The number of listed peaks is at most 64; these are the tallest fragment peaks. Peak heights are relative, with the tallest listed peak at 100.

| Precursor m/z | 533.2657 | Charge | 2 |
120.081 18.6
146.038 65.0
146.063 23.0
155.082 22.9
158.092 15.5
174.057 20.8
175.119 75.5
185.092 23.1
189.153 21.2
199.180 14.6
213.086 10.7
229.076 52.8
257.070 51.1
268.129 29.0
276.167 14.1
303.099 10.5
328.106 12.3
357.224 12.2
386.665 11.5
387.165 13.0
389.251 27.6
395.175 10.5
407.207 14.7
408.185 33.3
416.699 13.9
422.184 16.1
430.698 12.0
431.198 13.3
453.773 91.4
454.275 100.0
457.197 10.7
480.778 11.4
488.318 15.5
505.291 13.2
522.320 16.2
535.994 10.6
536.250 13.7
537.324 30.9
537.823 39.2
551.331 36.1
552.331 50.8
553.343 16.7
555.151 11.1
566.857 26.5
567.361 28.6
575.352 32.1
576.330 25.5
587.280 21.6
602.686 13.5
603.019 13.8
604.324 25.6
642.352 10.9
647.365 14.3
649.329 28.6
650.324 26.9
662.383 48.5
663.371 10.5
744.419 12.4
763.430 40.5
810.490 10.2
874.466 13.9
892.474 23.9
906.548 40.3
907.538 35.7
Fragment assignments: 175.119 y1; 276.167 y2; 389.251 y3; 488.318 y4; 575.352 y5; 662.383 y6; 763.430 y7; 892.474 y8; 174.057 b1; 303.099 b2; 158.092 y1-NH3; 874.466 y8-H2O; 146.063 a1
Interpretation: (ac)-METSSVLTR [very high, 99%]
PTMs: acetylation on the N-terminus | Calculated monoisotopic mass: 1064.5172 Da | Cleavages seen: 8 of 8 | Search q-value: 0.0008 | Protein match: Cytosolic endo-beta-N-acetylglucosaminidase (Engase, Q8BX80) | Location: 1-9 | Organism: Mus musculus

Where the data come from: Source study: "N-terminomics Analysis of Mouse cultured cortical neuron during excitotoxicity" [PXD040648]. This one is from Mus musculus. RIPA lysates, acetone precipitation, reduction/alkylation, light/heavy formaldehyde dimethylation, 1:1 mixing, trypsin digestion, polyglycerol-aldehyde negative selection of N-terminal peptides (TAILS), SDB-RPS desalting, fractionation, LC-MS/MS on LTQ-Orbitrap. Conditions of this sample: strain: C57BL/6; material: primary cortical neurons (embryonic, 7 days in vitro); medium: neurobasal medium with B27; extract: N-terminal peptide enrichment (TAILS); fraction: fraction 1. The protein sample was treated with trypsin for digestion. Mass spectrometer: LTQ Orbitrap. Fragmentation method: HCD.